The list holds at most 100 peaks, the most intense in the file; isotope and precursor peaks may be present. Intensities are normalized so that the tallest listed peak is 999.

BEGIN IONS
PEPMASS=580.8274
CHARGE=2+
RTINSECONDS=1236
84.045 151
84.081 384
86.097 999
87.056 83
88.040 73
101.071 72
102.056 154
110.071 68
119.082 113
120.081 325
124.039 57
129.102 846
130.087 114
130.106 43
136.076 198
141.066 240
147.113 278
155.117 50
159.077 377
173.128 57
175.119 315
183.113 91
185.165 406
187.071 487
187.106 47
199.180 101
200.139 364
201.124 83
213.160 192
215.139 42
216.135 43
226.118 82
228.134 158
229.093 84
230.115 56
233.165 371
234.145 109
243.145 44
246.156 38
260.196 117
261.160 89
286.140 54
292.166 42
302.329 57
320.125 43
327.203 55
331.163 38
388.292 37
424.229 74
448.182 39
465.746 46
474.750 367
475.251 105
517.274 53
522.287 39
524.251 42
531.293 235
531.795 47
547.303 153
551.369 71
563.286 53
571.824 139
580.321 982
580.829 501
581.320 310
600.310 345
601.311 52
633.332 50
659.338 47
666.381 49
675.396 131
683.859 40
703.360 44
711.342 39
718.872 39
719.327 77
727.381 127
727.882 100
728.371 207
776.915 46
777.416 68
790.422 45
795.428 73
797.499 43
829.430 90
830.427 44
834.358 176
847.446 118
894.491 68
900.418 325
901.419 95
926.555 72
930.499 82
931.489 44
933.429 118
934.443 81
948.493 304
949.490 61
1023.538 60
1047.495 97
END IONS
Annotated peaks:
mz,ion
175.119,y1 +R
547.303,y5
675.396,y6 +K
790.422,y7 +D
847.446,y8 +G
424.229,y8(2+)
948.493,y9 +T
474.750,y9(2+)
531.293,y10(2+) +L
213.160,b2 +VL
829.430,y8-18
465.746,y9-18(2+)
522.287,y10-18(2+)
185.165,a2
571.824,prec-18(2+)
580.829,prec(2+)
84.081,Imm-K-17
86.097,Imm-L/I
88.040,Imm-D
475.251,y9(2+) 13C
531.795,y10(2+) 13C
830.427,y8-18 13C
949.490,y9 13C
Proposed peptide: VLTGDKGAMLR, probability 0.99
Intensity explained: 32%
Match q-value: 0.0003

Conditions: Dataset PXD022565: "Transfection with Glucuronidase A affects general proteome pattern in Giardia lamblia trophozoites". The sample was sourced from Giardia duodenalis assemblage B. Experimental condition: strain: WBC6; material: trophozoites; genotype: wild type (untransfected); medium: modified TYI-S-33. Digestion: trypsin. Which instrument and fragmentation? Q Exactive HF and HCD.